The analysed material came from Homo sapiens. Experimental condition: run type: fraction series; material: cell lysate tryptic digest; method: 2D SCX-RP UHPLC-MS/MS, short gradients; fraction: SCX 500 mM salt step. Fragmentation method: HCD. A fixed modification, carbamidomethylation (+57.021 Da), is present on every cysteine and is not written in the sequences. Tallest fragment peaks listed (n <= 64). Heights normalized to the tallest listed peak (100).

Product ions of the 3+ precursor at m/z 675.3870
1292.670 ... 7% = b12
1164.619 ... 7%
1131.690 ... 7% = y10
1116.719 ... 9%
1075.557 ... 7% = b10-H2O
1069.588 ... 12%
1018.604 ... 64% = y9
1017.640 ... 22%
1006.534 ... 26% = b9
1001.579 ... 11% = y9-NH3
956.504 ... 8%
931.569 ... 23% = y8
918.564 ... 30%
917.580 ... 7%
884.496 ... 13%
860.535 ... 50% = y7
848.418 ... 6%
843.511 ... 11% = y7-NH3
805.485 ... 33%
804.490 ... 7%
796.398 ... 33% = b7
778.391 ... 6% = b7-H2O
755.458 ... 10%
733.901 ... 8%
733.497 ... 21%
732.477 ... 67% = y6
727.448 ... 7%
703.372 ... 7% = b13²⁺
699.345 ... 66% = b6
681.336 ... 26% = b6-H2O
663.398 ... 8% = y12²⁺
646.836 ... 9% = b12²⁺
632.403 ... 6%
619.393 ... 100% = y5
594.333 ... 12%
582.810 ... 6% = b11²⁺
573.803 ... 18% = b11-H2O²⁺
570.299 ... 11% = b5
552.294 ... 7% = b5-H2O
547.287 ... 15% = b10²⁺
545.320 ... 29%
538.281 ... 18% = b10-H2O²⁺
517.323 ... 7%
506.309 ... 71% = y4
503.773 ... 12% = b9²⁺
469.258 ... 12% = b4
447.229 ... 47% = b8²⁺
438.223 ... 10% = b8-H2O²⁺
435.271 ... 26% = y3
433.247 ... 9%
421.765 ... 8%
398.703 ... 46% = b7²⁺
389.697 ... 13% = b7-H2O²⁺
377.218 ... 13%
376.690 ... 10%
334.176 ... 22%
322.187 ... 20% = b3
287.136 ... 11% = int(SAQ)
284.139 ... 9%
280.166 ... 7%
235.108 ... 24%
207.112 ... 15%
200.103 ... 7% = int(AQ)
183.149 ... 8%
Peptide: ALHFTEPPISAQLLAFLR
Assignment confidence: confident
Monoisotopic mass: 2023.1255 Da | Bond coverage: 13 of 17 | Neutral mass: 2023.139 Da | Order taken from the database: A1-H3, F16-R18